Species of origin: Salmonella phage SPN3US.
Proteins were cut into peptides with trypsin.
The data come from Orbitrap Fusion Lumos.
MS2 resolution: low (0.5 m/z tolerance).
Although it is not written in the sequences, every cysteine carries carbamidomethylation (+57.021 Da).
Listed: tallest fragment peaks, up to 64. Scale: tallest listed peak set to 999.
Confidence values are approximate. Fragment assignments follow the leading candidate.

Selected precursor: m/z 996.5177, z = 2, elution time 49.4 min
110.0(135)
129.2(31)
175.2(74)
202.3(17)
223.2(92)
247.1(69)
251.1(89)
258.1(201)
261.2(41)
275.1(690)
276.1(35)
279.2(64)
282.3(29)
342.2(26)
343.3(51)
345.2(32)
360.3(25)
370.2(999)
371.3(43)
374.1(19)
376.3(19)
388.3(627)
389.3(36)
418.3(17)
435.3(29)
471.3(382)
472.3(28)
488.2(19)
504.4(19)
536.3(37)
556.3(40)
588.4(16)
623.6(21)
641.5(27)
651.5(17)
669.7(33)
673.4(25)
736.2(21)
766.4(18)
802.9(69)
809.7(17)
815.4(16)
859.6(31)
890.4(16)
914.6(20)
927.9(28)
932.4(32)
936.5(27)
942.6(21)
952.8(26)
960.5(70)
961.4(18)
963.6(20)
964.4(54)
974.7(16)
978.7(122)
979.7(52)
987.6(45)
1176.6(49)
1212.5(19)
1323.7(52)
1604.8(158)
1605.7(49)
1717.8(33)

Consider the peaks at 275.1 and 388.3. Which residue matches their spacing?
They sit 113.2 apart, and that matches leucine or isoleucine (L/I) (residue mass 113.1).

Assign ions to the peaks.
175.2 is y1; 247.1 is a2; 258.1 is b2-NH3; 275.1 is b2; 343.3 is y3; 360.3 is a3; 370.2 is b3-H2O; 371.3 is b3-H2O isotope; 388.3 is b3; 389.3 is b3 isotope; 471.3 is y4; 472.3 is y4 isotope; 536.3 is y10-H2O^2; 556.3 is b5; 641.5 is a6; 673.4 is y6; 802.9 is y15^2; 859.6 is y16^2; 942.6 is y9-H2O; 960.5 is y9; 961.4 is y9 isotope; 987.6 is precursor-H2O^2; 1176.6 is y11; 1323.7 is y12; 1604.8 is y15; 1605.7 is y15 isotope; 1717.8 is y16

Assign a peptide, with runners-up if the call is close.
HHIPAIFSESTVSDKPAR - 99%